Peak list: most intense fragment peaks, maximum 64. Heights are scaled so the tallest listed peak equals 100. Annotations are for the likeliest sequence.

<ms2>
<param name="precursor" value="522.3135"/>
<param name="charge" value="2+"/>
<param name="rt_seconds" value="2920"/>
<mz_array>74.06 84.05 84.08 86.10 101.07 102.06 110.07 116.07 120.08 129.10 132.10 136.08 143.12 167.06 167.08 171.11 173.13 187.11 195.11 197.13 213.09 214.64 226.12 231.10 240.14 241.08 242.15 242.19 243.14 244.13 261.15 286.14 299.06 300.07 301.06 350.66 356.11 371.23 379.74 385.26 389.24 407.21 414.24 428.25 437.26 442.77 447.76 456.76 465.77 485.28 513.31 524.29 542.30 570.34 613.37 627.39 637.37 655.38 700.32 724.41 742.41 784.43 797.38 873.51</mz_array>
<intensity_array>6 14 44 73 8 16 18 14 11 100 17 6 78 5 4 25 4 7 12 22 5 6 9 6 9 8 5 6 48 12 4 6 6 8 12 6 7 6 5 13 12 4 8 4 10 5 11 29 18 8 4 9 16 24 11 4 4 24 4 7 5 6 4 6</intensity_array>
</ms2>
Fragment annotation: [(132.10, "y1 +I"), (261.15, "y2 +E"), (389.24, "y3 +K"), (379.74, "y6^2 +KQI"), (873.51, "y7 +D"), (437.26, "y7^2"), (171.11, "b2 +GL"), (286.14, "b3 +D"), (414.24, "b4 +K"), (542.30, "b5 +Q"), (655.38, "b6 +I"), (456.76, "b8^2 +KE"), (243.14, "y2-18"), (371.23, "y3-18"), (428.25, "y7-18^2"), (524.29, "b5-18"), (637.37, "b6-18"), (447.76, "b8-18^2"), (143.12, "a2"), (627.39, "a6"), (513.31, "prec-18^2"), (242.15, "internal-QI"), (242.19, "internal-IK"), (244.13, "internal-DK"), (485.28, "internal-LDKQ"), (84.05, "Imm-E-18"), (84.08, "Imm-K-17"), (86.10, "Imm-L/I"), (101.07, "Imm-Q"), (102.06, "Imm-E")]
Suggested sequence: GLDKQIKEI (near certain)
Mods: none | Mass error: +9.8 ppm | Protein: 26S proteasome regulatory subunit 8 (PSMC5, P62195) | Measured neutral mass: 1042.612 Da

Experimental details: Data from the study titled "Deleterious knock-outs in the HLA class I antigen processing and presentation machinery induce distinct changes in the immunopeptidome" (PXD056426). The sample derives from Homo sapiens. Recorded for this sample: strain: HAP1; material: cultured cells; extract: HLA class I immunopeptides (W6/32 immunoprecipitation). The peptides were measured without protease digestion. Spectra from Q Exactive HF, fragmentation method HCD.